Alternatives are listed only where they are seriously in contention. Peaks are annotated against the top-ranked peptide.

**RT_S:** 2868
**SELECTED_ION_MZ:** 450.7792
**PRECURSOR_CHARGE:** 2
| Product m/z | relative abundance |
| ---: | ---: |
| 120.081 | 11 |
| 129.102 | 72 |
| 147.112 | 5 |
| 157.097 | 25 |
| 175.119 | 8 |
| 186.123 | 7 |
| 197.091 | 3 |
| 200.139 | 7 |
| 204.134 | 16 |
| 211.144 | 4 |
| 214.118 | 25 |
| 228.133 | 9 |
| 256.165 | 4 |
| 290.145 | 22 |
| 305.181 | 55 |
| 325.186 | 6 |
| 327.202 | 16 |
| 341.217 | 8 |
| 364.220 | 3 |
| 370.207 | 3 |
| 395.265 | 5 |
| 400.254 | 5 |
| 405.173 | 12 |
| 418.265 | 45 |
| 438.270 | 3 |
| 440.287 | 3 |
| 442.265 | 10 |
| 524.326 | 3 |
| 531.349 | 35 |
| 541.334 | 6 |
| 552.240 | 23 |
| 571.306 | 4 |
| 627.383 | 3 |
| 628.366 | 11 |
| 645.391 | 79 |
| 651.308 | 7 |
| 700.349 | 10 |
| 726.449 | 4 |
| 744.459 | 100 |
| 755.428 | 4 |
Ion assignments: y1 +K 147.11; y2 +G 204.13; y3 +T 305.18; y4 +L 418.27; y5 +I 531.35; y6 +N 645.39; y7 +V 744.46; b2 +GV 157.10; b3 +V 256.17; b4 +N 370.21; y2-H2O 186.12; y4-H2O 400.25; y6-H2O 627.38; y6-NH3 628.37; y7-H2O 726.45; y7-NH3²⁺ 364.22; a2 129.10; p-NH3²⁺ 442.27; internal-NI-CO 200.14; internal-VN 214.12; internal-NI 228.13; internal-VNI 327.20; internal-NIL 341.22; internal-VNIL 440.29
Possible sequences:
1) GVVNILTGK [0.99]
Modifications: none
Molecular formula: C40H73N11O12
Precursor mass error: -0.2 ppm
Cleavages seen: 7 of 8
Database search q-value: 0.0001
Source protein: Putative aldehyde dehydrogenase AldA (aldA, Q99X54)
Species: Staphylococcus aureus

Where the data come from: The sample comes from Staphylococcus aureus. Sample conditions: extract: insoluble protein fraction, trypsin digest. Protease for the digest: trypsin. Instrument | Q Exactive.